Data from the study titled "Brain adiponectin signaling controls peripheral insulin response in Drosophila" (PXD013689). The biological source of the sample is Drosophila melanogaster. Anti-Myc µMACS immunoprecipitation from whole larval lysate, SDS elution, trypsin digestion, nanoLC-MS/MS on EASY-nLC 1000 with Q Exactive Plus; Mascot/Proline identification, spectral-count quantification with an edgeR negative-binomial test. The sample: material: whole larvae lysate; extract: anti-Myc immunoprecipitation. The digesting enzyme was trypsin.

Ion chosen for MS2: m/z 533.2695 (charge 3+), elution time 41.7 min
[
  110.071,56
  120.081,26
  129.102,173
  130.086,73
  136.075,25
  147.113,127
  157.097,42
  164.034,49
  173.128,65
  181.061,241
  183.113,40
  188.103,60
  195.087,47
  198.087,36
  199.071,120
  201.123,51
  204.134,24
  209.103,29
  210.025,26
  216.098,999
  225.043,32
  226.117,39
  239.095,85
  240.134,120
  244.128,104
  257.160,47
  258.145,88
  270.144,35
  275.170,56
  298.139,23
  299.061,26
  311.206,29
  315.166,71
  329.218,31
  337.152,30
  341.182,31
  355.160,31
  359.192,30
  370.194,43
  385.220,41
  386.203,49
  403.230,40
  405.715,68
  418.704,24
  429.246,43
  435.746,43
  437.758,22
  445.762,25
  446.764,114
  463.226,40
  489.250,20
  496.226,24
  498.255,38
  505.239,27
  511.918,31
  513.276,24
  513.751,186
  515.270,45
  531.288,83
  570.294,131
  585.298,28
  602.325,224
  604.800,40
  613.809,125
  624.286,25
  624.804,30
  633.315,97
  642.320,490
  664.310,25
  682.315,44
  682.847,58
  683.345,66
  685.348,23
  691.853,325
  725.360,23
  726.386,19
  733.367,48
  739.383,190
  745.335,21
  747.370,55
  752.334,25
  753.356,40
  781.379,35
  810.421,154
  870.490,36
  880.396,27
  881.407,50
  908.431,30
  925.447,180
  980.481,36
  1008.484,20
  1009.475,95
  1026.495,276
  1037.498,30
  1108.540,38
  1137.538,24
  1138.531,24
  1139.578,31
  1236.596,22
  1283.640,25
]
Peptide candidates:
#1 SQVGSLTDAHAQQQK 99%
Organism: Drosophila melanogaster
Precursor neutral mass: 1596.787 Da
Order not shown by the fragments: S1-Q2
Fragment assignments: immonium H at 110.07, y1-H2O at 129.10, y1-NH3 at 130.09, y1 at 147.11, int VG at 157.10, int SL-CO at 173.13, int SL-H2O at 183.11, a2 at 188.10, b2-H2O at 198.09, b2-NH3 at 199.07, int SL at 201.12, int AH at 209.10, b2 at 216.10, int VGS-H2O at 226.12, int VGS at 244.13, y2-H2O at 257.16, y2-NH3 at 258.15, y2 at 275.17, b3-NH3 at 298.14, b3 at 315.17, b4-NH3 at 355.16, int GSLT at 359.19, y6²⁺ at 370.19, y3-H2O at 385.22, y3-NH3 at 386.20, y3 at 403.23, y7²⁺ at 405.72, y8²⁺ at 463.23, y9-NH3²⁺ at 505.24, y4-H2O at 513.28, y9²⁺ at 513.75, y4 at 531.29, y10²⁺ at 570.29, y5-NH3 at 585.30, y5 at 602.33, y11-H2O²⁺ at 604.80, y11²⁺ at 613.81, y12-H2O²⁺ at 633.32, y12²⁺ at 642.32, y13-H2O²⁺ at 682.85, y13-NH3²⁺ at 683.35, y13²⁺ at 691.85, y6 at 739.38, y14-NH3²⁺ at 747.37, y7 at 810.42, y8 at 925.45, y9-H2O at 1008.48, y9-NH3 at 1009.48, y9 at 1026.50, y10 at 1139.58, y12 at 1283.64